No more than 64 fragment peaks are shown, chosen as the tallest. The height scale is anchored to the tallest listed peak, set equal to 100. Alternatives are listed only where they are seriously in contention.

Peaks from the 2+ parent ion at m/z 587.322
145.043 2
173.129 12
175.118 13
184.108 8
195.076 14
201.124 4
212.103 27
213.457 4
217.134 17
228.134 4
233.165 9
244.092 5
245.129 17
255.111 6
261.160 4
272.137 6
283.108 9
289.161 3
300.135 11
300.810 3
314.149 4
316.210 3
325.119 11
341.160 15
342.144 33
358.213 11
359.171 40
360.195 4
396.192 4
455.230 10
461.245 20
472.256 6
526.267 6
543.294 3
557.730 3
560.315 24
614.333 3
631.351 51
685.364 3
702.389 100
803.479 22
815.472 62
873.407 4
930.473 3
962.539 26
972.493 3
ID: NPFLAAVTANR [0.99]
Elemental formula: C52H84N16O15
Calculated mass: 1172.6302 Da
Explained intensity: 85%
Bonds covered: 9 of 10
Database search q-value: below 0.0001
From protein: NADPH--cytochrome P450 reductase (Por, P00388)
Residues whose order the peaks leave open: N1-P2
What each peak is: 702.389 (y7); 815.472 (y8); 631.351 (y6); 359.171 (b3); 342.144 (b3-NH3); 212.103 (b2); 962.539 (y9); 560.315 (y5); 461.245 (y4); 245.129 (PF internal); 217.134 (PF-CO internal); 341.160 (b3-H2O); 195.076 (b2-NH3); 175.118 (y1); 173.129 (VT-CO internal); 358.213 (PFL internal); 455.230 (b4-NH3); 233.165 (FL-CO internal); 184.108 (a2); 472.256 (b4); 272.137 (y2-NH3); 526.267 (b5-NH3); 261.160 (FL internal); 201.124 (VT internal); 360.195 (y3); 614.333 (b6); 685.364 (y7-NH3); 289.161 (y2); 543.294 (b5)

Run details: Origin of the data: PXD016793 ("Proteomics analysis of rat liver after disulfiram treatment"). This one is from Rattus norvegicus. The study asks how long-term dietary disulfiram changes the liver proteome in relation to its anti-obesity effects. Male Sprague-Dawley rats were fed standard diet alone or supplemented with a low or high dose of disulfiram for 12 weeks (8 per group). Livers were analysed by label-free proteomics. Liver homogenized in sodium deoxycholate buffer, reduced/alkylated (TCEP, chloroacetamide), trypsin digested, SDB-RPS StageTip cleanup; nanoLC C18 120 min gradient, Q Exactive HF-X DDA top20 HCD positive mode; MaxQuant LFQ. Experimental condition: strain: Sprague-Dawley; material: liver; treatment: disulfiram; dose: 100 mg/kg body weight; medium: standard diet; time: 12 weeks. The proteins had been digested by trypsin. Spectra were acquired by HCD fragmentation.